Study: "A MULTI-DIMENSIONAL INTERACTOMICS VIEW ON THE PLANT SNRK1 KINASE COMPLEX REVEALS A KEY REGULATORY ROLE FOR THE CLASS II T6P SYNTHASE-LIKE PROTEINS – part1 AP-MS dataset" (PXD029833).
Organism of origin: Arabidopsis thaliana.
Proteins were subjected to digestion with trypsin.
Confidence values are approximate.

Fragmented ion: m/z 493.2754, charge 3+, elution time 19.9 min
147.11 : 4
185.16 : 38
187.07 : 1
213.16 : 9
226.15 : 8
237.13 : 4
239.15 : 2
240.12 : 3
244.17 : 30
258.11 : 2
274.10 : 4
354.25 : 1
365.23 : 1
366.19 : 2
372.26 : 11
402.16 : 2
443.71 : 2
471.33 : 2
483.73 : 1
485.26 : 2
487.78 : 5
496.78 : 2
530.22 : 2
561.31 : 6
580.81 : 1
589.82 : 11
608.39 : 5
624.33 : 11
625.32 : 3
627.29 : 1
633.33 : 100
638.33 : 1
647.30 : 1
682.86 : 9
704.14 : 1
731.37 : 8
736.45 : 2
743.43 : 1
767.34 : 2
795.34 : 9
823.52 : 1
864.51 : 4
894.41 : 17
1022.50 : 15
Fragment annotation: y11²⁺ (633.33) | a2 (185.16) | y2 (244.17) | y10²⁺ (589.82) | y3 (372.26) | y11-H2O²⁺ (624.33) | y12²⁺ (682.86) | b2 (213.16) | y2-H2O (226.15) | y9²⁺ (561.31) | y5 (608.39) | y7 (864.51) | internal SGE (274.10) | y1 (147.11) | internal HV (237.13) | y4 (471.33) | y8²⁺ (496.78) | y6 (736.45) | internal SGEQ (402.16) | internal EQ (258.11) | y3-H2O (354.25) | internal GE (187.07) | internal HVK (365.23) | y10-H2O²⁺ (580.81)
Candidates:
1) LVSGEQQQHVKPK	almost certain, 99%
Mods: none
Elemental formula: C64H108N20O20
Theoretical neutral mass: 1476.8049 Da
Explained intensity: 77%
Bonds covered: 12 of 12
Neutral mass: 1476.804 Da
Order not shown by the fragments: none